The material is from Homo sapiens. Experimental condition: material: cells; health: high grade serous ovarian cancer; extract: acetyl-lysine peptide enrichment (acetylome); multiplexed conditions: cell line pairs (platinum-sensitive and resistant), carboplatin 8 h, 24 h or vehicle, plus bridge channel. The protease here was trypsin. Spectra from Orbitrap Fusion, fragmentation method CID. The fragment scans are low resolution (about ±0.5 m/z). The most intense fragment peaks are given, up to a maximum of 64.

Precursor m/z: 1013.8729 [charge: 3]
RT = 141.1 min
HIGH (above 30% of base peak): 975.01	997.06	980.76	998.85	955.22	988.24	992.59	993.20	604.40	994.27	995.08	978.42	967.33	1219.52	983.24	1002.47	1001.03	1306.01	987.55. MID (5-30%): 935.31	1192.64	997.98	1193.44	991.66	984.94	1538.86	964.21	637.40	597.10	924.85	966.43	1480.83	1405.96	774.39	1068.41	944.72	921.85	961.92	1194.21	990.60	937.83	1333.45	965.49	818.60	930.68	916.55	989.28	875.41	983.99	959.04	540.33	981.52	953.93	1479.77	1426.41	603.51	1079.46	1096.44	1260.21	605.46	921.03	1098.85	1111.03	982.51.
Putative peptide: [TMT6plex]-NLFPNTYLIVGVC[Carbamidomethyl]SDELTHNFK[TMT6plex]
Confidence: 99%
Chemical formula: C133[13C]8H217N31[15N]2O39S
Calculated mass: 3038.5941 Da
Mass error: +0.9 ppm
Share of listed intensity explained: 19%
Bond coverage: 10 of 21
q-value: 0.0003
Protein: Choline-phosphate cytidylyltransferase A (PCYT1A, P49585)
Location: 101-122
Precursor neutral mass: 3038.597 Da
Residues whose order the peaks leave open: N1-F3, P4-T6, I9-V10, G11-V12, C13-D15, E16-L17, N20-K22
Marked peaks:
604.40 b3
605.46 b3 M+1
637.40 y3
774.39 y4
818.60 y12 2+
875.41 y5
916.55 b6
924.85 y14 2+
961.92 b15 2+
980.76 y15 2+
1079.46 b7
1192.64 b8
1479.77 y10